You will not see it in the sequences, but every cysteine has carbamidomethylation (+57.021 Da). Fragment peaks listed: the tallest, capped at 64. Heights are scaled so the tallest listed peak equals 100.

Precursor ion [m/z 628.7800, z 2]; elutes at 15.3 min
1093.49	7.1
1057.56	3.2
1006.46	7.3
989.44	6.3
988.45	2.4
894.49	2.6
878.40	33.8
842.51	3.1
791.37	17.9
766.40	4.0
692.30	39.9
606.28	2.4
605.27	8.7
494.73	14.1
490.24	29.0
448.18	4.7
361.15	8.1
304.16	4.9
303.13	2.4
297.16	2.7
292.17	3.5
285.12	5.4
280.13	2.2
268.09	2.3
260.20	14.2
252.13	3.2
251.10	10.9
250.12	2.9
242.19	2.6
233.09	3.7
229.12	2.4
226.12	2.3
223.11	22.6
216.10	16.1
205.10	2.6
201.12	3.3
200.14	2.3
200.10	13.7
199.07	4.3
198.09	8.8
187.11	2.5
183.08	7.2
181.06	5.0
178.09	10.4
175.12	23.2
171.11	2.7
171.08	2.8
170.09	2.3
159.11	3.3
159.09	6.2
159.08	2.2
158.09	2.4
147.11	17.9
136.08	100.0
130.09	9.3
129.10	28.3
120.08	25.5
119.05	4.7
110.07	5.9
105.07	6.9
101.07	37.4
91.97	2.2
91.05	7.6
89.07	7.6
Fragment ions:
ion	m/z
y1+ +R	175.12
y2+ +E	304.16
y3+ +W	490.24
y4+ +D	605.27
y5+ +S	692.30
y6+ +V	791.37
y7+ +S	878.40
y8+ +Q	1006.46
y9+ +S	1093.49
b2+ +YS	251.10
y1-NH3+	158.09
y8-H2O+	988.45
y8-NH3+	989.44
y8-H2O++	494.73
b2-H2O+	233.09
b3-H2O+	361.15
b4-H2O+	448.18
a2+	223.11
int. SV-CO	159.11
int. SV	187.11
int. SQ-H2O	198.09
int. SQ	216.10
int. SQS-H2O	285.12
int. SQS	303.13
Q immonium	101.07
Y immonium	136.08
W immonium	159.09
Peptide candidates:
  YSQSVSDWER: very high, 99%
Modified residues: none | Molecular formula: C54H77N15O20 | Calculated monoisotopic mass: 1255.5469 Da | Backbone bonds with an ion: 9 of 9 | Order taken from the database: none

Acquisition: Peptides were produced with trypsin as the protease. The instrument was Q Exactive, and the fragmentation method was HCD.